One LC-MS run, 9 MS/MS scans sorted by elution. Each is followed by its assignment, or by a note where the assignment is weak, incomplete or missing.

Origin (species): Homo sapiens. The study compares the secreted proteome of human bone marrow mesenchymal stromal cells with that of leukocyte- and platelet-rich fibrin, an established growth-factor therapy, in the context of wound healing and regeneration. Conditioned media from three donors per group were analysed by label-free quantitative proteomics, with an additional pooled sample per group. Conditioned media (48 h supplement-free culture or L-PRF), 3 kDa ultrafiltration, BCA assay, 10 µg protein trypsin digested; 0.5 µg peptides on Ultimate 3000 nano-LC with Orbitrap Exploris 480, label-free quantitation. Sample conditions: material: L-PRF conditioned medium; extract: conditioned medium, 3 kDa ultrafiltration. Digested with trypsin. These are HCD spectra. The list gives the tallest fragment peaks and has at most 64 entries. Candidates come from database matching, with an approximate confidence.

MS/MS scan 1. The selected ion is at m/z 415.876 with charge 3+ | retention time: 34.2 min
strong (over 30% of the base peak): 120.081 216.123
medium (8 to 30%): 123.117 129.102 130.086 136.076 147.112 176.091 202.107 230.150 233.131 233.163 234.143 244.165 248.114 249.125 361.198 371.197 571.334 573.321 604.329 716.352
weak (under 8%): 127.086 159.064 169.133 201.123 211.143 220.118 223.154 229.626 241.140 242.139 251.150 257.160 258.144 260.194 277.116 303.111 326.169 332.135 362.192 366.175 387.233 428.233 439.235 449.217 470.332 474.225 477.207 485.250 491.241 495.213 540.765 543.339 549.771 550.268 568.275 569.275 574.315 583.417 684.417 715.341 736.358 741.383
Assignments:
147.112: y1 +K
234.143: y2 +S
491.241: y4 +QE
604.329: y5 +I
741.383: y6 +H
371.197: y6++
485.250: y8++ +DL
549.771: y9++ +E
277.116: b2 +FE
129.102: y1-H2O
130.086: y1-NH3
362.192: y6-H2O++
540.765: y9-H2O++
249.125: a2
366.175: internal DLH
495.213: internal EDLH
120.081: Imm-F
550.268: y9++ isotope
What it could be:
1. FEDLHIQESK - 0.99
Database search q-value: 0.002 | Specificity: one end was not made by the enzyme

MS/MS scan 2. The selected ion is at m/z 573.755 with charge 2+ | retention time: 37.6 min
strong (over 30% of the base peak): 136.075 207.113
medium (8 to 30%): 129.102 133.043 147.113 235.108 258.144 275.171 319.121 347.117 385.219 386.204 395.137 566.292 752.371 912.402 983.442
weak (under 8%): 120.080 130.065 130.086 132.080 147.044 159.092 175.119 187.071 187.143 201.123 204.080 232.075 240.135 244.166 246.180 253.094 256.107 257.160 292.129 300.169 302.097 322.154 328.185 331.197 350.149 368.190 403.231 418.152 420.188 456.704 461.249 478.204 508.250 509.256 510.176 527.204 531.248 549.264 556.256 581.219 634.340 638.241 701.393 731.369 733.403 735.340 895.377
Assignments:
147.113: y1 +K
275.171: y2 +Q
403.231: y3 +Q
566.292: y4 +Y
752.371: y5 +W
912.402: y6 +C[Carbamidomethyl]
456.704: y6++
983.442: y7 +A
235.108: b2 +YA
395.137: b3 +C[Carbamidomethyl]
581.219: b4 +W
129.102: y1-H2O
130.086: y1-NH3
257.160: y2-H2O
258.144: y2-NH3
385.219: y3-H2O
386.204: y3-NH3
549.264: y4-NH3
735.340: y5-NH3
895.377: y6-NH3
207.113: a2
204.080: internal AC[Carbamidomethyl]-CO
232.075: internal AC[Carbamidomethyl]
292.129: internal YQ
319.121: internal C[Carbamidomethyl]W-CO
322.154: internal WY-CO
347.117: internal C[Carbamidomethyl]W
350.149: internal WY
418.152: internal AC[Carbamidomethyl]W
420.188: internal YQQ
478.204: internal WYQ
510.176: internal C[Carbamidomethyl]WY
638.241: internal C[Carbamidomethyl]WYQ
133.043: Imm-C(cam)
136.075: Imm-Y
159.092: Imm-W
What it could be:
1. YAC[Carbamidomethyl]WYQQK - 0.99
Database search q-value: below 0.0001

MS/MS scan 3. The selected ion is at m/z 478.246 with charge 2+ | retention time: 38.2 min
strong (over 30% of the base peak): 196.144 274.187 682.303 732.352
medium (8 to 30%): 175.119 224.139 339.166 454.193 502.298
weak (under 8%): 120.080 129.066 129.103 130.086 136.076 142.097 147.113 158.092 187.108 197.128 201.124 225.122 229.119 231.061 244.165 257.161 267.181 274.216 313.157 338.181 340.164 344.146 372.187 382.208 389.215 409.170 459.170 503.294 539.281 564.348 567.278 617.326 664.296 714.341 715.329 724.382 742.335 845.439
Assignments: no ion series assigned
What it could be: no peptide assigned

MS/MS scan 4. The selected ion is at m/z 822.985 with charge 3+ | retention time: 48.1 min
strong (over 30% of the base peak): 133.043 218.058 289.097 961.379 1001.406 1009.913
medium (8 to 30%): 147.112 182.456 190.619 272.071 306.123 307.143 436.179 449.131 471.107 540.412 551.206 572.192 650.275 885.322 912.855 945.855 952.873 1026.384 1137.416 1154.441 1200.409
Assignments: no ion series assigned
What it could be: no reliable match

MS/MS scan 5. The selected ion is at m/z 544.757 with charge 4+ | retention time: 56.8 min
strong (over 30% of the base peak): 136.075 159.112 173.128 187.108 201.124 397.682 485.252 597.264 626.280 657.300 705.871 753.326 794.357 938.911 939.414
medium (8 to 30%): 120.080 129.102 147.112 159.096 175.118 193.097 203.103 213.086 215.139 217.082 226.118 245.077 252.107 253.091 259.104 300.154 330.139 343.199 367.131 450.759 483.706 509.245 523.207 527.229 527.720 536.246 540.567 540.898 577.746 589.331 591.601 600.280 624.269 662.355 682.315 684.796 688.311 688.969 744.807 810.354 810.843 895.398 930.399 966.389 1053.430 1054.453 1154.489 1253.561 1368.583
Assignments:
175.118: y1 +R
485.252: y3 +YF
600.280: y4 +D
657.300: y5 +G
794.357: y6 +H
397.682: y6++
483.706: y8++ +GD
1053.430: y9 +S
527.229: y9++
1154.489: y10 +T
577.746: y10++
1253.561: y11 +V
1368.583: y12 +D
684.796: y12++
753.326: y13++ +H
810.354: y14++ +N
540.567: y14+++
895.398: y16++ +GI
597.264: y16+++
938.911: y17++ +S
626.280: y17+++
688.311: y19+++ +SV
201.124: b2 +IS
744.807: y13-NH3++
930.399: y17-NH3++
173.128: a2
159.112: internal SV-CO
187.108: internal SV
252.107: internal NH
253.091: internal HD
120.080: Imm-F
136.075: Imm-Y
540.898: y14+++ isotope
939.414: y17++ isotope
What it could be:
1. ISVSGINHDVTSGDHGDYFR - 0.99
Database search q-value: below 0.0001 | Specificity: one end was not made by the enzyme

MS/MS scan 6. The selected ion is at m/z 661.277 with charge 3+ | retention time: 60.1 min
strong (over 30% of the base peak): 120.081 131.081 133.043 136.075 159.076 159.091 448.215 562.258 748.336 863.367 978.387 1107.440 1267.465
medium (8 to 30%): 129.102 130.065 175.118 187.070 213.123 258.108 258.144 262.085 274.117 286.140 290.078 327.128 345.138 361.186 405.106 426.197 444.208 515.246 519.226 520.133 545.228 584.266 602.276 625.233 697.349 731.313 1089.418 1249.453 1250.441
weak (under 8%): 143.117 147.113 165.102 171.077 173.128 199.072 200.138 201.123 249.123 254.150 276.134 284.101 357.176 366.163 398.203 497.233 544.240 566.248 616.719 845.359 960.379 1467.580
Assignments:
175.118: y1 +R
361.186: y3 +GE
448.215: y4 +S
562.258: y5 +N
748.336: y6 +W
863.367: y7 +D
978.387: y8 +D
1107.440: y9 +E
1267.465: y10 +C[Carbamidomethyl]
1467.580: y12 +SI
159.076: b2 +SA
258.144: b3 +V
444.208: b5 +GE
515.246: b6 +A
602.276: b7 +S
544.240: y5-H2O
545.228: y5-NH3
731.313: y6-NH3
366.163: y6-NH3++
845.359: y7-H2O
960.379: y8-H2O
1089.418: y9-H2O
1249.453: y10-H2O
1250.441: y10-NH3
625.233: y10-H2O++
426.197: b5-H2O
497.233: b6-H2O
584.266: b7-H2O
697.349: b8-H2O
131.081: a2
173.128: internal SI-CO
187.070: internal GE
201.123: internal SI
258.108: internal GEA
262.085: internal C[Carbamidomethyl]E-CO
286.140: internal VGE
290.078: internal C[Carbamidomethyl]E
345.138: internal GEAS
357.176: internal AVGE
405.106: internal C[Carbamidomethyl]ED
520.133: internal C[Carbamidomethyl]EDD
133.043: Imm-C(cam)
159.091: Imm-W
What it could be:
1. SAVGEASIC[Carbamidomethyl]EDDWNSGER - 0.99
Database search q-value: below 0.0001 | Specificity: one end was not made by the enzyme

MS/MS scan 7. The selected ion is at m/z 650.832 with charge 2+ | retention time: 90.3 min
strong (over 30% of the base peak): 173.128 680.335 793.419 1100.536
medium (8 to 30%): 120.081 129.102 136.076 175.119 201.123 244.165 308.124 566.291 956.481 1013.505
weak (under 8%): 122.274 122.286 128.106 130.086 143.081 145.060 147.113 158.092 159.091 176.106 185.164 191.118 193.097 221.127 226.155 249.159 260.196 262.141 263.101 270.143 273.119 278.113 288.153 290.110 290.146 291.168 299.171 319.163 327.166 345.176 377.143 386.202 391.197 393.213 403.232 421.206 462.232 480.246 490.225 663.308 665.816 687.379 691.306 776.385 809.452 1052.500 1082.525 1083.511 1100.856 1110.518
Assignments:
175.119: y1 +R
290.146: y2 +D
403.232: y3 +L
566.291: y4 +Y
680.335: y5 +N
793.419: y6 +I
956.481: y7 +Y
1013.505: y8 +G
1100.536: y9 +S
201.123: b2 +SL
288.153: b3 +S
345.176: b4 +G
158.092: y1-NH3
273.119: y2-NH3
386.202: y3-NH3
663.308: y5-NH3
776.385: y6-NH3
1082.525: y9-H2O
1083.511: y9-NH3
270.143: b3-H2O
327.166: b4-H2O
490.225: b5-H2O
173.128: a2
145.060: internal SG
278.113: internal NY
308.124: internal SGY
391.197: internal YIN
421.206: internal LSGY
136.076: Imm-Y
What it could be:
1. SLSGYINYLDR - 0.99
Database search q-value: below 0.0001 | Specificity: one end was not made by the enzyme

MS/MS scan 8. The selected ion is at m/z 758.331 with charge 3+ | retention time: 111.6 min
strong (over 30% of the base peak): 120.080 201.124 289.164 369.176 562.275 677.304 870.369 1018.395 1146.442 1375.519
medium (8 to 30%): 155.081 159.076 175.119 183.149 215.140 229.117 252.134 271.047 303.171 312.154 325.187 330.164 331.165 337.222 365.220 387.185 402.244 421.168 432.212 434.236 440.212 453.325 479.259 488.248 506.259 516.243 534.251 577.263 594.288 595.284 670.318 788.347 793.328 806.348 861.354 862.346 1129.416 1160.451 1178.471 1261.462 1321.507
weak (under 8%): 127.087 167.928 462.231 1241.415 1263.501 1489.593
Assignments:
175.119: y1 +R
289.164: y2 +N
402.244: y3 +I
562.275: y4 +C[Carbamidomethyl]
677.304: y5 +D
806.348: y6 +E
1018.395: y8 +DN[Ammonia-loss]
1146.442: y9 +Q
1261.462: y10 +D
1375.519: y11 +N
793.328: y13++ +PL
870.369: y15++ +PG
229.117: b2 +DL
330.164: b3 +T
387.185: b4 +G
534.251: b5 +F
788.347: y6-H2O
1129.416: y9-NH3
861.354: y15-H2O++
312.154: b3-H2O
369.176: b4-H2O
516.243: b5-H2O
670.318: b7-H2O
201.124: a2
506.259: a5
127.087: internal PG-CO
155.081: internal PG
159.076: internal TG
215.140: internal LT
252.134: internal PGP
325.187: internal PLN
365.220: internal PGPL
440.212: internal PLND
479.259: internal PGPLN
594.288: internal PGPLND
120.080: Imm-F
What it could be:
1. DLTGFPGPLNDQDN[Ammonia-loss]EDC[Carbamidomethyl]INR - 0.70

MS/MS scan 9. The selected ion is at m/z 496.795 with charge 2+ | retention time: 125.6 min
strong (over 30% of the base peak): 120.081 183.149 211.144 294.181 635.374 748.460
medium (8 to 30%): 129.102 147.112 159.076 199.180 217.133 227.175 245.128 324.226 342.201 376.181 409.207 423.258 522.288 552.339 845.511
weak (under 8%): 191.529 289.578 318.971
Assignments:
147.112: y1 +K
294.181: y2 +F
409.207: y3 +D
522.288: y4 +L
635.374: y5 +L
748.460: y6 +I
845.511: y7 +P
423.258: y7++
245.128: b2 +FP
129.102: y1-H2O
217.133: a2
183.149: internal PI-CO
199.180: internal IL-CO
211.144: internal PI
227.175: internal IL
324.226: internal PIL
342.201: internal LLD
552.339: internal PILLD
120.081: Imm-F
What it could be:
1. FPILLDFK - 0.99
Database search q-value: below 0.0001 | Specificity: one end was not made by the enzyme